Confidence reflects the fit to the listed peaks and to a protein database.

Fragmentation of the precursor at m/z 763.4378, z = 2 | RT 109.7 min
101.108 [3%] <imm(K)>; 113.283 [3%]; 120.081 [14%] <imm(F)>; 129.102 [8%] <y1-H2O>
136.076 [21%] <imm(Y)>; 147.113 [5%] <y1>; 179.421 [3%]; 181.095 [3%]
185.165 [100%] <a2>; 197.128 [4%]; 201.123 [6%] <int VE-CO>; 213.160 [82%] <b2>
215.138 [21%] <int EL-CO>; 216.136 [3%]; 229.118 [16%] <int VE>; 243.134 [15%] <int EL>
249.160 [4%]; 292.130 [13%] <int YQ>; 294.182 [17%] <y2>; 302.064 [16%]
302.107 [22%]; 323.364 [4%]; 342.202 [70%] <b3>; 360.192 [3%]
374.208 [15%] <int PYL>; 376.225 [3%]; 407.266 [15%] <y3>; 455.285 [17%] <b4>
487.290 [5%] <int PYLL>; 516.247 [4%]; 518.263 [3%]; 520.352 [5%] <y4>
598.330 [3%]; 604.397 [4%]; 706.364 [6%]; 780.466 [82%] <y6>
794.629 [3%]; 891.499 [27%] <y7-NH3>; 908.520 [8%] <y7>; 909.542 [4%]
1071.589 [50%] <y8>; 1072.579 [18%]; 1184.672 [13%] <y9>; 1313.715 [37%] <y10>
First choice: LVELYQPYLLFK - near certain, 99%
PTMs: none; Elemental formula: C77H116N14O18; Calculated mass: 1524.8592 Da; Precursor mass error: +1.2 ppm; Measured neutral mass: 1524.861 Da; Stretches of unproven order: L1-V2, P7-Y8

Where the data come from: The sample under study is from Arabidopsis thaliana. Conditions of this sample: strain: Columbia-0; genotype: wild type. Enzymatic digestion was performed using trypsin. Fragmentation: HCD; instrument: Q Exactive HF.